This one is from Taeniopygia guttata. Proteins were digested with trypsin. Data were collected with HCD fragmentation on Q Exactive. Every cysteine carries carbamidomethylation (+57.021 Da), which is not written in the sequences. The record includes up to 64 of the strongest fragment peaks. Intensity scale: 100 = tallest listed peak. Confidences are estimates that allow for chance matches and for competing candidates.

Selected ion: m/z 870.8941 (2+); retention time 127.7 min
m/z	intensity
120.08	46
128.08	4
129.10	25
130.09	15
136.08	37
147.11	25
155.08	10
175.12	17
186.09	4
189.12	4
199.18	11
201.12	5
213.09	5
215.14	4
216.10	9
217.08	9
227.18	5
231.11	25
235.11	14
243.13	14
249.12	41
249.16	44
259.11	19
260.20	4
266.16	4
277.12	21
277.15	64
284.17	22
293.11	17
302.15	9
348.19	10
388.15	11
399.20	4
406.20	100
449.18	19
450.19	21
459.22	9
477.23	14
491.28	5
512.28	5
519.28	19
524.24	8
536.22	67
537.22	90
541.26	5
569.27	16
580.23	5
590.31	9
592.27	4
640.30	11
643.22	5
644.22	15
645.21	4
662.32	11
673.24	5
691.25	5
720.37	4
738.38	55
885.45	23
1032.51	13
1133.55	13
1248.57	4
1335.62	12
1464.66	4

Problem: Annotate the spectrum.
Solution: 120.08: imm F, 129.10: y1-H2O, 130.09: y1-NH3, 147.11: y1, 249.12: a2, 259.11: b2-H2O, 266.16: y2-H2O, 277.12: b2, 284.17: y2, 388.15: b3-H2O, 399.20: y3, 512.28: y4, 592.27: internal PEIDH, 691.25: b6-H2O, 720.37: y6-H2O, 738.38: y6, 885.45: y7, 1032.51: y8, 1133.55: y9, 1248.57: y10, 1335.62: y11, 1464.66: y12

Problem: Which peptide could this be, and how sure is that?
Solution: EFESDTFFPEIDHK - very high